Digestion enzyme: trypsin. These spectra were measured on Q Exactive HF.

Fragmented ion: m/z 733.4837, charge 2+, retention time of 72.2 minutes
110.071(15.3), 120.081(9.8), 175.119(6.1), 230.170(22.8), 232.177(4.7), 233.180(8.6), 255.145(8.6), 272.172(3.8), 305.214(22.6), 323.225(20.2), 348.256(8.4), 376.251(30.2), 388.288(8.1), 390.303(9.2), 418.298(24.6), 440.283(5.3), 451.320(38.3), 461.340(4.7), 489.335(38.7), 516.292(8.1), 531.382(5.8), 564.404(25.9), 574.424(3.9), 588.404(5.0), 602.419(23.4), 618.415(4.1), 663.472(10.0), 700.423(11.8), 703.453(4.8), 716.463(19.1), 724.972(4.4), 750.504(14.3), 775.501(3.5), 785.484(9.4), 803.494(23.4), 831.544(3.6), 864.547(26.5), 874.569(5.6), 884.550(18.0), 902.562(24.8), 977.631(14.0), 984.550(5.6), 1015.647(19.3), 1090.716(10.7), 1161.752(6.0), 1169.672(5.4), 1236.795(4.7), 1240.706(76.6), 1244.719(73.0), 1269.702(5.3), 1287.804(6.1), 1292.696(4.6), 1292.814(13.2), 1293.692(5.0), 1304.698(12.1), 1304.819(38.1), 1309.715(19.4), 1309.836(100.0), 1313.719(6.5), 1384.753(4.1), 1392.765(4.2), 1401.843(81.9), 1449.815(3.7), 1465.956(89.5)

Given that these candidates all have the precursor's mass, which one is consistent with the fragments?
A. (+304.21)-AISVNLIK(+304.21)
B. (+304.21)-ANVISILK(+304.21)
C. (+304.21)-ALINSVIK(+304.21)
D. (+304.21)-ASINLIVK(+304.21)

Answer: C
Matched ions (b and y): 8 for A, 6 for B, 14 for C and 6 for D.

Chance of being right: 0.99
Peaks accounted for: intact tag 305.214, a_1 348.256, b_1 376.251, y_1 451.320, a_2 461.340, b_2 489.335, y_2 564.404, a_3 574.424, b_3 602.419, y_3 663.472, b_4 716.463, prec-17^2 724.972, y_4 750.504, a_5 775.501, b_5-18 785.484, b_5 803.494, y_5 864.547, a_6 874.569, b_6-18 884.550, b_6 902.562, y_6 977.631, b_7 1015.647, y_7 1090.716, prec 1465.956